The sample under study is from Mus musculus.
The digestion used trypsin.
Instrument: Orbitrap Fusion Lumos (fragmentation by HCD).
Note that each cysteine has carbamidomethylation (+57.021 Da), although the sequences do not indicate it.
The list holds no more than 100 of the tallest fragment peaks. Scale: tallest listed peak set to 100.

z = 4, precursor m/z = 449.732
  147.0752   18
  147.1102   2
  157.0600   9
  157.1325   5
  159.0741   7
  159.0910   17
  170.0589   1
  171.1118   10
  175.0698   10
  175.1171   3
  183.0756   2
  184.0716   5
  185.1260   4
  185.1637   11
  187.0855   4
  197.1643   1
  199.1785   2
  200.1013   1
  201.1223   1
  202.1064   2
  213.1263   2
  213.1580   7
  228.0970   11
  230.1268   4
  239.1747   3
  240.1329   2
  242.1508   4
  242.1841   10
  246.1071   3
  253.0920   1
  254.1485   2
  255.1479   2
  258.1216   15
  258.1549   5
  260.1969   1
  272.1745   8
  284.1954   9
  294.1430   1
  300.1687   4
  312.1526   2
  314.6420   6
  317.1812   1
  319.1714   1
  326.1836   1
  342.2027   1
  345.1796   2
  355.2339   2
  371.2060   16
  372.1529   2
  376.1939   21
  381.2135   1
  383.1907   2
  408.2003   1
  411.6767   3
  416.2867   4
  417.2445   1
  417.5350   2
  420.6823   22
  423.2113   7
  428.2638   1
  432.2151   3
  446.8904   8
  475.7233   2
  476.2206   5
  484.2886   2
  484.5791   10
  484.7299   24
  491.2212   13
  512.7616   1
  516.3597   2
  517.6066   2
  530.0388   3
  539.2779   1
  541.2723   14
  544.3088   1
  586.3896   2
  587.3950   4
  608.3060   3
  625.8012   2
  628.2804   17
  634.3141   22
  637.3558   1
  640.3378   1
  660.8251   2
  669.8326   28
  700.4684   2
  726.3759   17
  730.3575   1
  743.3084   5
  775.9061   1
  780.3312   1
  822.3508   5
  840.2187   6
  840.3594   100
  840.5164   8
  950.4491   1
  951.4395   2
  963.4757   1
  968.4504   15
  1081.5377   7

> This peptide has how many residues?
Residue count: 17.

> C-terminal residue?
Arginine, symbol R.

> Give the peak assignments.
175.1171 y1+, 319.1714 y3+, 376.1939 y4+, 491.2212 y5+, 628.2804 y6+, 314.6420 y6++, 743.3084 y7+, 372.1529 y7++, 840.3594 y8+, 420.6823 y8++, 968.4504 y9+, 484.7299 y9++, 1081.5377 y10+, 541.2723 y10++, 634.3141 y11++, 423.2113 y11+++, 669.8326 y12++, 446.8904 y12+++, 726.3759 y13++, 484.5791 y13+++, 775.9061 y14++, 517.6066 y14+++, 175.0698 b2+, 246.1071 b3+, 345.1796 b4+, 822.3508 y8-H2O+, 411.6767 y8-H2O++, 950.4491 y9-H2O+, 951.4395 y9-NH3+, 475.7233 y9-H2O++, 476.2206 y9-NH3++, 625.8012 y11-NH3++, 660.8251 y12-H2O++, 157.0600 b2-H2O+, 228.0970 b3-H2O+, 147.0752 a2+, 317.1812 a4+, 171.1118 int(AV), 185.1637 int(VL-CO), 213.1580 int(VL), 230.1268 int(AW-CO), 242.1841 int(LK), 253.0920 int(DH), 258.1216 int(AW), 272.1745 int(WL-CO), 284.1954 int(AVL), 300.1687 int(WL), 355.2339 int(AVLA), 371.2060 int(LAW), 428.2638 int(WLK), 484.2886 int(LAWL), 159.0910 immonium W

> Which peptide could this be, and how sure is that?
SSAVLAWLKPDHDGGSR 0.99

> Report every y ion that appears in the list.
y1, y3, y4, y5, y6, y7, y8, y9, y10, y11, y12, y13 and y14.

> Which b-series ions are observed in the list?
b2, b3 and b4.

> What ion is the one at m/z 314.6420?
The peak at m/z 314.6420 belongs to y6++, i.e. the last 6 residues (HDGGSR), charge 2+.

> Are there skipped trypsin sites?
No missed cleavages.